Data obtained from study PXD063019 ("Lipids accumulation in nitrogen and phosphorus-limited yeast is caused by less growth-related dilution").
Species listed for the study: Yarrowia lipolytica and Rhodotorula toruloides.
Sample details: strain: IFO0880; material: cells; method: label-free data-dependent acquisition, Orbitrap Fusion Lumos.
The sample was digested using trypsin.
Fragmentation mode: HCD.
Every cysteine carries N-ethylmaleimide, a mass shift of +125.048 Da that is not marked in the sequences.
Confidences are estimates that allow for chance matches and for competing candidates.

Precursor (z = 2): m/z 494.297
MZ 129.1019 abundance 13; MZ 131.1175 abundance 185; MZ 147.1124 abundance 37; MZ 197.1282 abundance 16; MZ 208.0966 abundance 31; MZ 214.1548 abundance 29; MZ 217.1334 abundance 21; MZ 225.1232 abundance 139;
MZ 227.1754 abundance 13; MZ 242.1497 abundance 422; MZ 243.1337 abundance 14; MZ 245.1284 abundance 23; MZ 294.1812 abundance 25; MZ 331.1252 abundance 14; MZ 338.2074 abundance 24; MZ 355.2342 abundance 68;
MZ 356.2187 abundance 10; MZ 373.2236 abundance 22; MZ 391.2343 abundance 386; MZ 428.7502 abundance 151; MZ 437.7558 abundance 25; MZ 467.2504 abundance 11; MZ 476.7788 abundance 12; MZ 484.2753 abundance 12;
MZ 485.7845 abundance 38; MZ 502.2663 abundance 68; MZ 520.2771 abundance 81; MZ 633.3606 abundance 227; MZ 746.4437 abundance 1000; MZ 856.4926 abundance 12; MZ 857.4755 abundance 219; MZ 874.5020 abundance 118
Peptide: LQLLEPFK 99%
Modified residues: none
Molecular formula: C48H78N10O12
Matched intensity: 92%
Backbone bonds with an ion: 7 of 7
Precursor neutral mass: 986.579 Da
Annotation: 129.10 -> y1-H2O | 147.11 -> y1 | 214.15 -> a2 | 217.13 -> internal PF-CO | 225.12 -> b2-NH3 | 227.18 -> internal LL | 242.15 -> b2 | 243.13 -> internal LE | 245.13 -> internal PF | 294.18 -> y2 | 338.21 -> b3-NH3 | 355.23 -> b3 | 356.22 -> internal LLE | 373.22 -> y3-H2O | 391.23 -> y3 | 428.75 -> y7-H2O++ | 437.76 -> y7++ | 484.28 -> internal QLLE | 485.78 -> parent-NH3++ | 502.27 -> y4-H2O | 520.28 -> y4 | 633.36 -> y5 | 746.44 -> y6 | 856.49 -> y7-H2O | 857.48 -> y7-NH3 | 874.50 -> y7